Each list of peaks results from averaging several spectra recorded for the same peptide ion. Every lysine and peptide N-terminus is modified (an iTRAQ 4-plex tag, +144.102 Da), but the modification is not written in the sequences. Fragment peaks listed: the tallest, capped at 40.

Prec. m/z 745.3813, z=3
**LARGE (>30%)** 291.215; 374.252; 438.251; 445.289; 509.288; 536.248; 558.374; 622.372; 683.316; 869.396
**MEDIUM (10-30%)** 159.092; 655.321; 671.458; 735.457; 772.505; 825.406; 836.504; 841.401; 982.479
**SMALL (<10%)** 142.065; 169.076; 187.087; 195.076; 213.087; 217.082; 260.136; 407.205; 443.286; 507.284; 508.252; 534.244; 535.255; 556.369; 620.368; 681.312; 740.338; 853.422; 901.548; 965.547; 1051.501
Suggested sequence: DFEFWLSEAETLLAM[+15.9949]K (firm)
Mods: oxidation on M15
Chemical formula: C98[13C]6H156N20[15N]2O30S
Calculated mass: 2233.1220 Da
Bond coverage: 13 of 15
Residues whose order the peaks leave open: S7-A9
Explained peaks: 291.215 -> y1, 438.251 -> y2, 509.288 -> y3, 622.372 -> y4, 735.457 -> y5, 836.504 -> y6, 965.547 -> y7, 260.136 -> b1, 407.205 -> b2, 536.248 -> b3, 683.316 -> b4, 869.396 -> b5, 982.479 -> b6, 374.252 -> y2-64, 445.289 -> y3-64, 558.374 -> y4-64, 671.458 -> y5-64, 772.505 -> y6-64, 901.548 -> y7-64, 1051.501 -> b7-18, 508.252 -> a3, 655.321 -> a4, 841.401 -> a5, 217.082 -> int(SE), 159.092 -> immonium W

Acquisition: The sample material stems from Plasmodium falciparum. Fragmented by HCD.